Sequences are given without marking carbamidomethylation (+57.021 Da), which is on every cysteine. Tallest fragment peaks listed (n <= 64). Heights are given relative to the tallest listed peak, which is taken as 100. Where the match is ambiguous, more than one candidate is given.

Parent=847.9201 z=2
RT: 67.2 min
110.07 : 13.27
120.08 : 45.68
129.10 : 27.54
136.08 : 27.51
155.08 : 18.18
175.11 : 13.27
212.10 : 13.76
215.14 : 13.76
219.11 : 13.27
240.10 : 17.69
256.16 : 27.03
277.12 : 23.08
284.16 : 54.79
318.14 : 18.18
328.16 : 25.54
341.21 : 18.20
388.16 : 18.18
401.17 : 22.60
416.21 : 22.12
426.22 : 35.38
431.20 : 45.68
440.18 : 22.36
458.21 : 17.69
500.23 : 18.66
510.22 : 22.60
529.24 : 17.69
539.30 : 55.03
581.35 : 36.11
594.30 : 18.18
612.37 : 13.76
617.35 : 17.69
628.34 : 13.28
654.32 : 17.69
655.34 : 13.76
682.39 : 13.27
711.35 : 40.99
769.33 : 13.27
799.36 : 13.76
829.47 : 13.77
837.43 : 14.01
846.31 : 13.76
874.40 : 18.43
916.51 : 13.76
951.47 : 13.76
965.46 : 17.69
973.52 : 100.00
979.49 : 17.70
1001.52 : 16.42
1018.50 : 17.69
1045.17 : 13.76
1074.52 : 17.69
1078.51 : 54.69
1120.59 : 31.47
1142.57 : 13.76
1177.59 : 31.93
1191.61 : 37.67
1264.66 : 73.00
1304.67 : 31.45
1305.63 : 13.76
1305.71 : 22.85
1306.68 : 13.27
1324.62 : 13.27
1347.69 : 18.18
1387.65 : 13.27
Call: [Acetyl]-AGLM[Oxidation]SGFGSFTHAVVR
Probability: 99%
Molecular formula: C75H115N21O22S; Calculated monoisotopic mass: 1693.8246 Da; Precursor error: +0.6 ppm; Intensity explained: 31%; Bonds covered: 8 of 15; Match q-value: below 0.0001; Order taken from the database: A1-L3, S5-G6, H12-R16
Peaks accounted for: H immonium 110.07, F immonium 120.08, b3 284.16, b4 431.20, b5-H2O 500.23, y5 581.35, y6 682.39, y7 829.47, y8 916.51, y9 973.52, y10 1120.59, y12 1264.66, y13-CH4SO 1347.69

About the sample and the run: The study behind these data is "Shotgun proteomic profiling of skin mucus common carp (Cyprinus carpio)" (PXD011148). Sample from Cyprinus carpio. The sample: material: skin mucus; treatment: Ichthyophthirius multifiliis exposure by cohabitation; time: 1 day post-exposure; group: exposed 1 day. Enzymatic digestion was performed using trypsin. Acquired on TripleTOF 5600.